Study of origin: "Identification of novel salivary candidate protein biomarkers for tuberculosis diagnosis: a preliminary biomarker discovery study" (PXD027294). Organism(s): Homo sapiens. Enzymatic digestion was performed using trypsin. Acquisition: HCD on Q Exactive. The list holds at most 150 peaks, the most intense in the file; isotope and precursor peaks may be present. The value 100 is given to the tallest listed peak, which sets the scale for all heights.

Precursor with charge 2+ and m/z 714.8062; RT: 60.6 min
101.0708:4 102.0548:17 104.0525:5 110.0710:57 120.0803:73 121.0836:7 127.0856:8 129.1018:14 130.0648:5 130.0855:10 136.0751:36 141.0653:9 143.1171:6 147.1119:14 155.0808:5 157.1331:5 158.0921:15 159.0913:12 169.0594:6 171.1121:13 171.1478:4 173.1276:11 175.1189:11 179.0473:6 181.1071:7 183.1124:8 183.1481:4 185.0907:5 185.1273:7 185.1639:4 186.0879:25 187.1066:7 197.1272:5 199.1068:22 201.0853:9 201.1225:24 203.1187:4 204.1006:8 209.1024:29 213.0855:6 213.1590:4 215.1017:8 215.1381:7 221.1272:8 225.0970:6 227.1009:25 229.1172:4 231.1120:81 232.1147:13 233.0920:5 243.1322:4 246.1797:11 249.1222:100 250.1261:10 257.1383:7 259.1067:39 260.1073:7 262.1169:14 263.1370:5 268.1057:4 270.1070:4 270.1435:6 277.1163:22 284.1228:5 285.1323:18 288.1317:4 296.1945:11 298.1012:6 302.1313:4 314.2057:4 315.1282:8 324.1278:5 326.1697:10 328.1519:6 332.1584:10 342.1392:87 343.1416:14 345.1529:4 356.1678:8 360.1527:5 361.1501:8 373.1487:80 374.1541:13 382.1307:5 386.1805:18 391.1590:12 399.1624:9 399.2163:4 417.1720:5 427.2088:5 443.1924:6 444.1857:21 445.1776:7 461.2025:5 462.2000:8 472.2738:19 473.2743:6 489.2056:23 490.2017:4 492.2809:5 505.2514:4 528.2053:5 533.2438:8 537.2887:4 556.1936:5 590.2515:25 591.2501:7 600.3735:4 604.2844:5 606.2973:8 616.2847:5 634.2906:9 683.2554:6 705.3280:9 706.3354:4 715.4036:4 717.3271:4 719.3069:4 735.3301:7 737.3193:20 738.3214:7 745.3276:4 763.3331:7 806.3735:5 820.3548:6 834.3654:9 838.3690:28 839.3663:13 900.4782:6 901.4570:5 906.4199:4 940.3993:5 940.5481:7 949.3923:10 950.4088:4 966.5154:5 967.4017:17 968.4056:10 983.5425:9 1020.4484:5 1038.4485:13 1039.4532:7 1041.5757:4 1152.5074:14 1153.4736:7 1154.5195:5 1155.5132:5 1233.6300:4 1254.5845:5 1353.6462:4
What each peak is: 342.1392 y3 | 489.2056 y4 | 590.2515 y5 | 737.3193 y6 | 838.3690 y7 | 967.4017 y8 | 1038.4485 y9 | 277.1163 b2 | 391.1590 b3 | 462.2000 b4 | 940.3993 b8 | 324.1278 y3-H2O | 719.3069 y6-H2O | 820.3548 y7-H2O | 949.3923 y8-H2O | 259.1067 b2-H2O | 373.1487 b3-H2O | 444.1857 b4-H2O | 102.0548 a1 | 249.1222 a2 | 158.0921 NA-CO internal | 181.1071 HA-CO internal | 186.0879 NA internal | 201.0853 AE internal | 209.1024 HA internal | 257.1383 FH-CO internal | 262.1169 FN internal | 284.1228 AET-H2O internal | 285.1323 FH internal | 302.1313 AET internal | 315.1282 NAE internal | 356.1678 FHA internal | 386.1805 TFH internal | 533.2438 FTFH internal | 110.0710 immonium H | 120.0803 immonium F | 121.0836 immonium F iso1 | 250.1261 a2 iso1 | 260.1073 b2-H2O iso1 | 343.1416 y3 iso1 | 374.1541 b3-H2O iso1 | 591.2501 y5 iso1 | 738.3214 y6 iso1 | 839.3663 y7 iso1 | 968.4056 y8 iso1 | 1039.4532 y9 iso1
Likeliest peptide: EFNAETFTFHAD (99%)
Chemical formula: C65H85N15O22; Calculated monoisotopic mass: 1427.5994 Da; Precursor error: -1.1 ppm; Share of listed intensity explained: 53%; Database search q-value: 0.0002; Observed mass: 1427.598 Da; Order not shown by the fragments: E1-F2, H10-D12